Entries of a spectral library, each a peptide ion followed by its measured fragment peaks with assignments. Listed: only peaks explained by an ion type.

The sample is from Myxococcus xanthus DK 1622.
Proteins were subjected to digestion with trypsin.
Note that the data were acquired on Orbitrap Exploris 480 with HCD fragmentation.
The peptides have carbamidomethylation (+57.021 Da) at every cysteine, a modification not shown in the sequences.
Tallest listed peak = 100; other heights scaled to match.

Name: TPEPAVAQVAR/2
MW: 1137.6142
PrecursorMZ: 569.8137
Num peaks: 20
268.17 2 int(PAV)
300.16 1 a3
310.14 7 b3-18
328.15 24 b3
345.22 3 y3
406.24 42 y8^2+
470.76 1 y9^2+
473.28 7 y4
496.24 2 b5
510.29 1 y10-18^2+
519.29 12 y10^2+
544.32 26 y5
560.81 4 prec-18^2+
643.39 12 y6
714.43 12 y7
794.45 1 y8-17
811.48 100 y8
922.51 4 y9-18
940.52 22 y9
1037.57 2 y10
Confidence: almost certain

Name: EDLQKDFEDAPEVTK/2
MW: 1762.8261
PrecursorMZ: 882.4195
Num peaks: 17
340.15 17 b3-18
347.23 18 y3
358.16 21 b3
573.33 47 y5
639.82 25 y11^2+
644.37 32 y6
695.33 24 y12-17^2+
760.38 27 y13^2+
873.43 81 prec-18^2+
873.91 100 prec-17^2+
888.44 21 y8
1035.51 47 y9
1102.46 18 b9-18
1120.48 25 b9
1150.53 57 y10
1191.53 27 b10
1278.63 32 y11
Confidence: almost certain

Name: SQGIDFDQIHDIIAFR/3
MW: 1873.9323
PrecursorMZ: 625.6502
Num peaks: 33
256.09 6 b3-17
263.10 13 int(DF)
273.12 37 b3
286.14 14 int(GID)
298.21 5 int(IIA)
322.19 5 y2
342.20 14 int(DII)
378.13 8 int(DFD)
393.22 19 y3
413.24 26 int(DIIA)
436.24 13 y7^2+
492.79 5 y8^2+
506.19 8 int(DFDQ)
506.31 18 y4
547.81 6 y9-18^2+
548.31 7 y9-17^2+
556.82 8 y9^2+
614.33 16 y10^2+
619.39 15 y5
619.98 4 prec-17^3+
679.35 6 y11-17^2+
687.86 36 y11^2+
734.42 30 y6
736.87 6 y12-17^2+
745.38 69 y12^2+
801.92 10 y13^2+
821.92 8 y14-17^2+
830.43 100 y14^2+
871.48 73 y7
885.95 15 y15-17^2+
984.57 20 y8
1112.62 11 y9
1227.66 12 y10
Confidence: almost certain